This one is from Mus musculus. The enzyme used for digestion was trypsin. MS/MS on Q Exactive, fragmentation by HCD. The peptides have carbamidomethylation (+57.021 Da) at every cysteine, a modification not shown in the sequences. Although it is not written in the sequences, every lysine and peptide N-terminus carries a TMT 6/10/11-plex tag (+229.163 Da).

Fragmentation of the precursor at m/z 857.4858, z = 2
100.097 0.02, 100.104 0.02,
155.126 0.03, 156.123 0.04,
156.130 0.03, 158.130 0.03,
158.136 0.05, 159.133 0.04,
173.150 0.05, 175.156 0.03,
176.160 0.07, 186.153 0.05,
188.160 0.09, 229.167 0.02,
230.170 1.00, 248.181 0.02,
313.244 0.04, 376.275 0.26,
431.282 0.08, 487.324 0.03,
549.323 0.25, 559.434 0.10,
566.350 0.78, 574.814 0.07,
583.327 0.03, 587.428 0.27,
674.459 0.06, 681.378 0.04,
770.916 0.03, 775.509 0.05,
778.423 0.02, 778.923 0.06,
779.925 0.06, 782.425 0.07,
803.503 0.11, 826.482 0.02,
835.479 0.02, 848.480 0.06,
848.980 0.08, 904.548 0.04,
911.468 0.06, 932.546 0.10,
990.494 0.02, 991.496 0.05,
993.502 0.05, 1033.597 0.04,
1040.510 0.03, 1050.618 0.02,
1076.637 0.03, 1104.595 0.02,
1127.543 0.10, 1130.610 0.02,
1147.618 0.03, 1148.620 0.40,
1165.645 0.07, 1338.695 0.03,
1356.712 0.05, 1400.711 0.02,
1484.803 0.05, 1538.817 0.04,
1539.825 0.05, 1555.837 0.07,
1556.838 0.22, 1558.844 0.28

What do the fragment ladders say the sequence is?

Since the precursor at m/z 857.4858 has charge 2+, its neutral mass is 1712.957 Da.

y ladder as read from the C-terminus, with water plus a proton (19.018) as the base:
y1 376.275: +357.257 = K(+229.16)
y2 566.350: +190.075 = W(+3.99)
y3 681.378: +115.028 = D
y4 782.425: +101.047 = T
y5 911.468: +129.043 = E
y6 1040.510: +129.042 = E
y7 1127.543: +87.033 = S
From: last y ion; to: whole peptide (MH+); difference: 586.42 = K(+229.16) with the terminal +229.16

b ladder as read from the N-terminus, with a proton (1.007) as the base:
b1 587.428: +586.421 = K(+229.16) with the terminal +229.16
b2 674.459: +87.031 = S
b3 803.503: +129.044 = E
b4 932.546: +129.043 = E
b5 1033.597: +101.051 = T
b6 1148.620: +115.023 = D
b7 1338.695: +190.075 = W(+3.99)
Final b -> MH+ less water: 357.26 = K(+229.16)

The match is the peptide KSEETDW(kyn)K. Its calculated mass is 1712.955 Da.

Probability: 90%
Fragment annotation:
m/z 376.28: y1
m/z 566.35: y2
m/z 681.38: y3
m/z 782.43: y4
m/z 911.47: y5
m/z 1040.51: y6
m/z 1127.54: y7
m/z 587.43: b1
m/z 674.46: b2
m/z 803.50: b3
m/z 932.55: b4
m/z 1033.60: b5
m/z 1148.62: b6
m/z 574.81: b6^2
m/z 1338.70: b7
m/z 549.32: y2-NH3
m/z 1130.61: b6-H2O
m/z 559.43: a1
m/z 775.51: a3
m/z 904.55: a4
m/z 848.48: precursor-H2O^2
m/z 230.17: whole tag
m/z 848.98: precursor-H2O^2+i